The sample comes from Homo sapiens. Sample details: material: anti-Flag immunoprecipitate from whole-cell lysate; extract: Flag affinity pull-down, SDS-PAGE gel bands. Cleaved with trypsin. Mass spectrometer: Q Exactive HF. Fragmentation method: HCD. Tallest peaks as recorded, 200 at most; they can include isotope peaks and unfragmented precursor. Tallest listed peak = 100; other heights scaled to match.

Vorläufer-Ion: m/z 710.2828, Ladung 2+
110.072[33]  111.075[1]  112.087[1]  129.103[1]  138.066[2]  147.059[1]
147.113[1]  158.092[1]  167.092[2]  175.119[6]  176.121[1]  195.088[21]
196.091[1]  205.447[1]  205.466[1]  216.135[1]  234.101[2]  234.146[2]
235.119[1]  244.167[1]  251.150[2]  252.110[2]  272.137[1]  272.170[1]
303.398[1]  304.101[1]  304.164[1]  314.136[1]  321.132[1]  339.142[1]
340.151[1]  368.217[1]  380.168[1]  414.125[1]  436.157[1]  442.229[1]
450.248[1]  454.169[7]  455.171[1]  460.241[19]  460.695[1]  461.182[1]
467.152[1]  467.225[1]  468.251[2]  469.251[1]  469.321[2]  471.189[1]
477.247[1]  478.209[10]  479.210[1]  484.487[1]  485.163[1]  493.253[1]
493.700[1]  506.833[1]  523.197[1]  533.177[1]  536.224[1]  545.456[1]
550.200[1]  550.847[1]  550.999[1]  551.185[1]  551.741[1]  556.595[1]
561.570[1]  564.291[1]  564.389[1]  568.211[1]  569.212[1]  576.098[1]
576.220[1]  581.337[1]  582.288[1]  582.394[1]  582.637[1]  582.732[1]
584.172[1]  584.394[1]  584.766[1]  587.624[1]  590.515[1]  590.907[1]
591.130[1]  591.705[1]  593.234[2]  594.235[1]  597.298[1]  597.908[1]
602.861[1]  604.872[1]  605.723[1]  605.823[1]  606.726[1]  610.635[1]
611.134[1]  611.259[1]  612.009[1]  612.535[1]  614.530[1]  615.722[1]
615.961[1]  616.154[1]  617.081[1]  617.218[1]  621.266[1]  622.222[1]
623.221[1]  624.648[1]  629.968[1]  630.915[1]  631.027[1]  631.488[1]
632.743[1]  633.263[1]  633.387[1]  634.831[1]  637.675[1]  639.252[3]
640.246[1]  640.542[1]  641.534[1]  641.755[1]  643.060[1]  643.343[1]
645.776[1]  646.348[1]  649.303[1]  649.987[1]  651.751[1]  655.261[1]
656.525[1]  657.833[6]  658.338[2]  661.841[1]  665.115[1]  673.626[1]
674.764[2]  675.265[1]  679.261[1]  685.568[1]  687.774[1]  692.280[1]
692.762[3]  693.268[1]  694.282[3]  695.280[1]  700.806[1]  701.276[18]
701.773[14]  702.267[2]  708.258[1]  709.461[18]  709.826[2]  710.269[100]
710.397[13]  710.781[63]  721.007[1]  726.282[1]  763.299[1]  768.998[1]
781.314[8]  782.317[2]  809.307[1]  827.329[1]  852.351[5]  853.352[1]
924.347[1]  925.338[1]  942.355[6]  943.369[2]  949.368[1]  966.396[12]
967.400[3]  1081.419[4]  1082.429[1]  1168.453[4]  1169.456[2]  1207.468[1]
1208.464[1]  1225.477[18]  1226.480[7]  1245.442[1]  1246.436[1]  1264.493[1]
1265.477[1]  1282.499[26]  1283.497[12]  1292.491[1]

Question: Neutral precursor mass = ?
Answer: By the relation M = (m/z − 1.00728) × 2, M is 1418.551 Da.

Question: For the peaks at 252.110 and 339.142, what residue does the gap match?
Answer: Subtraction gives 87.032, which matches the residue mass of serine (S) (87.032).

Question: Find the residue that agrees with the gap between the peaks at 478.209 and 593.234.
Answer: The distance between the peaks is 115.025, which fits the residue mass of aspartate (D), 115.027.

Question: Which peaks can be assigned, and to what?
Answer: y1 (175.12), y3 (478.21), y4 (593.23), y5 (694.28), y6 (781.31), y7 (852.35), y8 (966.40), y9 (1081.42), y10 (1168.45), y11 (1225.48), y12 (1282.50), y12++ (641.76), b2 (195.09), b3 (252.11), b4 (339.14), b5 (454.17), b6 (568.21), b7 (639.25), b8 (726.28), b9 (827.33), b10 (942.36), b12 (1245.44), y1-NH3 (158.09), y3-NH3 (461.18), y6-H2O (763.30), y8-NH3 (949.37), y11-H2O (1207.47), y12-H2O (1264.49), y12-NH3 (1265.48), y12-H2O++ (632.74), b3-H2O (234.10), b4-H2O (321.13), b5-H2O (436.16), b6-H2O (550.20), b6-NH3 (551.19), b7-NH3 (622.22), b10-H2O (924.35), a2 (167.09), parent-H2O++ (701.28), imm. H (110.07), imm. R-NH3 (112.09), imm. H isotope (111.08), y1 isotope (176.12), b2 isotope (196.09), b5 isotope (455.17), y3 isotope (479.21), b6 isotope (569.21), y4 isotope (594.24), b7-NH3 isotope (623.22), y5 isotope (695.28), parent-H2O++ isotope (701.77), y6 isotope (782.32), y7 isotope (853.35), y8 isotope (967.40), y9 isotope (1082.43), y10 isotope (1169.46), y11-H2O isotope (1208.46), y11 isotope (1226.48), b12 isotope (1246.44), y12 isotope (1283.50)

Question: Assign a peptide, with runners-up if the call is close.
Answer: HGGSDNASTDC(cam)E(me)R [90%]

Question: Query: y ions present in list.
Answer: y1, y3, y4, y5, y6, y7, y8, y9, y10, y11 and y12.

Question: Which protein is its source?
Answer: Nardilysin (NRDC, O43847), residues 259 to 271.